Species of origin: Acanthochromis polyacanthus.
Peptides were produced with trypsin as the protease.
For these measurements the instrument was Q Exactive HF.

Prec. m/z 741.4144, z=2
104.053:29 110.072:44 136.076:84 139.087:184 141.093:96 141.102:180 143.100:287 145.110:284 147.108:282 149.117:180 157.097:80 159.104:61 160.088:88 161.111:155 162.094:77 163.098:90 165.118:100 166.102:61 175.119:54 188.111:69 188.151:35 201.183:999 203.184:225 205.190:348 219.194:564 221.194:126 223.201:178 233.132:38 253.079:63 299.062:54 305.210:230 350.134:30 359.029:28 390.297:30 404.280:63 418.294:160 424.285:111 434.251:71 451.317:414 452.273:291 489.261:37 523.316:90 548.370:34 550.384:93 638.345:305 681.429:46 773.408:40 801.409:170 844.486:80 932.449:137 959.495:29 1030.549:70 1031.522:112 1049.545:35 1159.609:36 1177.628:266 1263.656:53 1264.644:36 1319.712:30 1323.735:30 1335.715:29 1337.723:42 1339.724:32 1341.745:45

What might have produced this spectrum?
(+304.21)-FADYMVK(+304.21), probability 0.99

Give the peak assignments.
451.317 → y1+
550.384 → y2+
681.429 → y3+
844.486 → y4+
1030.549 → y6+
452.273 → b1+
523.316 → b2+
638.345 → b3+
801.409 → b4+
932.449 → b5+
1031.522 → b6+
424.285 → a1+
773.408 → a4+
350.134 → internal ADY
104.053 → imm(M)
136.076 → imm(Y)
305.210 → whole tag